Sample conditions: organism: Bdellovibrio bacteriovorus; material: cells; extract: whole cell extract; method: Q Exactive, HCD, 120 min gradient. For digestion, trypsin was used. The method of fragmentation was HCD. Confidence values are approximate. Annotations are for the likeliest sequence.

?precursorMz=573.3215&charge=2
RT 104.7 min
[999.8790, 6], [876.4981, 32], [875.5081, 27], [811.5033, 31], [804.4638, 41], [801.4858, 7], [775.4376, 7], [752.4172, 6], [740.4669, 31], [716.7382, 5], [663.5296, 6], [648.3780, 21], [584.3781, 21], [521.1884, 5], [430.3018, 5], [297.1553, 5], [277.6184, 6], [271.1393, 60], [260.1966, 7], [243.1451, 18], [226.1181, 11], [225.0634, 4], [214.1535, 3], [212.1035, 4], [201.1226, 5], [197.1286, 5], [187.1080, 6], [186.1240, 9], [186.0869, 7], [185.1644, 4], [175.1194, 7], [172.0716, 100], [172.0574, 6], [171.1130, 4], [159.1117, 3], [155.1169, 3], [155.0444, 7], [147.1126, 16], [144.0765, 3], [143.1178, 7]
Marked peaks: {"147.1126": "y1 +K", "260.1966": "y2 +I", "430.3018": "y4 +GL", "648.3780": "y6 +AM[+15.9949]", "804.4638": "y8 +GV", "875.5081": "y9 +A", "172.0716": "b2 +GN", "271.1393": "b3 +V", "584.3781": "y6-CH4SO", "740.4669": "y8-CH4SO", "811.5033": "y9-CH4SO", "155.0444": "b2-NH3", "144.0765": "a2", "243.1451": "a3", "143.1178": "internal VA-CO", "171.1130": "internal VA"}
Peptide candidates:
1. GNVAGVAM[+15.9949]GLIK	almost certain, 99%
Formula: C49H88N14O15S
Calculated mass: 1144.6274 Da
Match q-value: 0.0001
Protein: Polyribonucleotide nucleotidyltransferase (pnp, Q6MMS2)
Organism: Bdellovibrio bacteriovorus
Stretches of unproven order: G1-N2, G5-V6, A7-M8, G9-L10